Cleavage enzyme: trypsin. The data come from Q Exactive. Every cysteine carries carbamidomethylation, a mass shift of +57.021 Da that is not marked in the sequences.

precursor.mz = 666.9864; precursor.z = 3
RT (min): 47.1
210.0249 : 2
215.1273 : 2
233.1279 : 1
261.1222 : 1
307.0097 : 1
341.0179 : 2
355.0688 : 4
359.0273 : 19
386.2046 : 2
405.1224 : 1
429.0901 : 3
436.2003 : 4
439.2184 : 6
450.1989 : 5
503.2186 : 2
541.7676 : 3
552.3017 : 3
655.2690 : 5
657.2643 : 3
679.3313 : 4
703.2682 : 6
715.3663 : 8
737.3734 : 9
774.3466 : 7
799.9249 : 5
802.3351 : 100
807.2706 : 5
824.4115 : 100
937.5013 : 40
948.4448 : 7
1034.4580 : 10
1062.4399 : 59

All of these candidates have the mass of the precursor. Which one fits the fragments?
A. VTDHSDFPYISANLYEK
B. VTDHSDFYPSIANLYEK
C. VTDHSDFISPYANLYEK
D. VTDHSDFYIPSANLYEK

A (VTDHSDFPYISANLYEK). Match counts for b and y ions: 9 for A, 7 for B, 5 for C and 6 for D.

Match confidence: 0.99
Fragment ions: 233.1279: internal PY-CO; 261.1222: internal PY; 386.2046: internal ISAN; 439.2184: y3; 450.1989: b8²⁺; 552.3017: y4; 655.2690: b6; 737.3734: y6; 802.3351: b7; 824.4115: y7; 937.5013: y8; 1034.4580: a9; 1062.4399: b9